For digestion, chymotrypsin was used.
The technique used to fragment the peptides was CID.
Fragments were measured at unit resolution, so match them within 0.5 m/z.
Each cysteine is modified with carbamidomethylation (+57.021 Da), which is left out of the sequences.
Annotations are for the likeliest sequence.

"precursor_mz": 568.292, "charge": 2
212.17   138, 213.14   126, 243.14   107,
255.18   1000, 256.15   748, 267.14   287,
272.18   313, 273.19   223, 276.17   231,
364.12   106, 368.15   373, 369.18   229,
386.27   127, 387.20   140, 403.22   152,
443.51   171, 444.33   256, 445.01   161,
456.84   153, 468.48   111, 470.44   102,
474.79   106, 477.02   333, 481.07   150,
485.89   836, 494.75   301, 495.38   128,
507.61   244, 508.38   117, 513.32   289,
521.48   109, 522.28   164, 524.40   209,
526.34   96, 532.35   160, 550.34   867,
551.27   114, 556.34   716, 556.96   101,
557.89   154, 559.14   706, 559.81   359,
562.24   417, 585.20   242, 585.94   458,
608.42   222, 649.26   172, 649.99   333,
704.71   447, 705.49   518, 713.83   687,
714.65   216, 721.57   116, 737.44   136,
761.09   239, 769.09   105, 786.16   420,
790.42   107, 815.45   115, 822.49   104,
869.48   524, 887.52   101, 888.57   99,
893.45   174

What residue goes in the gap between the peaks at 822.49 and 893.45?
The gap amounts to 70.96; the matching residue is alanine (A) at residue mass 71.04.

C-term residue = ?
It is phenylalanine (F).

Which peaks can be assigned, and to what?
b9++ 485.89; prec-H2O++ 559.14; b8 869.48; y2 267.14; y8 893.45; b2 243.14; y7 822.49

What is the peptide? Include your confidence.
* NQAEAQKVTF [0.95]

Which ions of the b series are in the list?
b2, b8 and b9.